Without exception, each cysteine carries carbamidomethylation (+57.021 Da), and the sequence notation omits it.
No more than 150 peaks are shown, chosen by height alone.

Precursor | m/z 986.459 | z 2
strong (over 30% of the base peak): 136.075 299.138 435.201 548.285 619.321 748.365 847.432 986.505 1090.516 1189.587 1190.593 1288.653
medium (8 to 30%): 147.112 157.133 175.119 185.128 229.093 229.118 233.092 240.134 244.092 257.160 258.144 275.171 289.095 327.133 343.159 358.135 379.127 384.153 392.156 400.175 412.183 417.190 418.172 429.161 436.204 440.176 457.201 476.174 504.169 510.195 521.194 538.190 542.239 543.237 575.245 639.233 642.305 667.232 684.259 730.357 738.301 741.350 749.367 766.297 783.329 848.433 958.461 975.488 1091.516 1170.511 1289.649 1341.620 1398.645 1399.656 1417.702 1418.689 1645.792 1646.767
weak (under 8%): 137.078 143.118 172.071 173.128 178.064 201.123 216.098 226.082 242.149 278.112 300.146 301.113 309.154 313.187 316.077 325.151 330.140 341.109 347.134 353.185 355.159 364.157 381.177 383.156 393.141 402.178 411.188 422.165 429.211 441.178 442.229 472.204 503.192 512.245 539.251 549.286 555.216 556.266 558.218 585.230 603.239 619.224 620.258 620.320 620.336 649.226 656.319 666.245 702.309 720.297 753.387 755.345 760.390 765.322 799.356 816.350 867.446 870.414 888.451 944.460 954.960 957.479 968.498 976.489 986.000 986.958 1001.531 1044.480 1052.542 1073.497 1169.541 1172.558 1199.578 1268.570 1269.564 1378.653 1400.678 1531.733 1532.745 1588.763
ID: YYGGNEVVDQVEALCQK, 0.99
Mods: only the fixed ones
Matched intensity: 67%
Cleavages seen: 15 of 16
Source protein: Serine hydroxymethyltransferase (PTTT1_LOCUS44092, A0A8J9TKJ8)
Location: 64-80
Protein's organism: Phaeodactylum tricornutum
Order not fixed by the main ion series: none
Fragment assignments: 136.075 imm Y, 1189.587 y10, 435.201 y3, 299.138 a2, 1090.516 y9, 619.321 y5, 748.365 y6, 548.285 y4, 1288.653 y11, 1190.593 y10 M+1, 847.432 y7, 975.488 y8, 538.190 b5-NH3, 1091.516 y9 M+1, 244.092 internal NE, 358.135 internal GGNE, 667.232 b6-NH3, 958.461 y8-NH3, 1645.792 y15, 327.133 b2, 258.144 y2-NH3, 343.159 internal NEV, 289.095 internal CQ, 275.171 y2, 684.259 b6, 229.093 internal GGN, 1289.649 y11 M+1, 147.112 y1, 766.297 b7-NH3, 1417.702 y12, 257.160 y2-H2O, 749.367 y6 M+1, 730.357 y6-H2O, 418.172 y3-NH3, 157.133 internal AL-CO, 384.153 b3, 185.128 internal AL, 392.156 internal YGGN, 436.204 y3 M+1, 848.433 y7 M+1, 417.190 y3-H2O, 229.118 internal EV, 783.329 b7, 976.489 y8 M+1, 1172.558 y10-NH3, 301.113 internal GNE, 201.123 internal EV-CO, 765.322 b7-H2O, 442.229 internal NEVV, 472.204 internal DQVE, 1073.497 y9-NH3, 1531.733 y13, 278.112 internal YGG, 549.286 y4 M+1, 666.245 b6-H2O, 402.178 internal LCQ, 325.151 internal NEV-H2O, 555.216 b5, 172.071 internal GN, 1588.763 y14, 957.479 y8-H2O, 137.078 imm Y M+1, 226.082 internal NE-H2O, 1532.745 y13 M+1, 620.320 y5 M+1, 216.098 internal NE-CO, 1400.678 y12-NH3

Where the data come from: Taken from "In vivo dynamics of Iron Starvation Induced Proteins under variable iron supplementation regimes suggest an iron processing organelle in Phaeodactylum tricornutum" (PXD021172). The sample was sourced from Phaeodactylum tricornutum. The sample: material: cells. Protein digestion was performed with trypsin. Analysis was carried out on Q Exactive Plus.